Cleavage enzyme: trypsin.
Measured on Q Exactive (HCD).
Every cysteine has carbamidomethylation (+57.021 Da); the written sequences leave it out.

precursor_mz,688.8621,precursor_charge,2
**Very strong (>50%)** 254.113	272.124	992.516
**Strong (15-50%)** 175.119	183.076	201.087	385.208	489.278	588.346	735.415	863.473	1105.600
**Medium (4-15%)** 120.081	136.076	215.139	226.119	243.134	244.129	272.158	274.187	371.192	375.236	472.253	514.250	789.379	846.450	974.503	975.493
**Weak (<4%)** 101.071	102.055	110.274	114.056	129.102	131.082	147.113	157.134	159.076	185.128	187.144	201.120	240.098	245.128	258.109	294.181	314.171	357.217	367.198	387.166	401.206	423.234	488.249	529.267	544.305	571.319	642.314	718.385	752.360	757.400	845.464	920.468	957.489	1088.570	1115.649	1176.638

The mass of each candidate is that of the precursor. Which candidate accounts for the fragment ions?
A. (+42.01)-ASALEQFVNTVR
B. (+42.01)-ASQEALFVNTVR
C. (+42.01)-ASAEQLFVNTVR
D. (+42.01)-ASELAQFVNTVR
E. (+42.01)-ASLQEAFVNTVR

Choice A, (+42.01)-ASALEQFVNTVR.

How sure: confident
What each peak is: y1 175.119, y2 274.187, y3 375.236, y4 489.278, y5 588.346, y6 735.415, y7 863.473, y8 992.516, y9 1105.600, y10 1176.638, b1 114.056, b2 201.087, b3 272.124, b4 385.208, b5 514.250, b6 642.314, b7 789.379, y4-NH3 472.253, y5-NH3 571.319, y6-NH3 718.385, y7-H2O 845.464, y7-NH3 846.450, y7-H2O(2+) 423.234, y8-H2O 974.503, y8-NH3 975.493, y8-NH3(2+) 488.249, y9-NH3 1088.570, b2-H2O 183.076, b3-H2O 254.113, b4-H2O 367.198, a3 244.129, SA-CO internal 131.082, AL-CO internal 157.134, SA internal 159.076, AL internal 185.128, LE-CO internal 215.139, EQ-H2O internal 240.098, LE internal 243.134, EQ internal 258.109, ALE internal 314.171, LEQ internal 371.192, SALE internal 401.206, immonium Q 101.071, immonium E 102.055, immonium F 120.081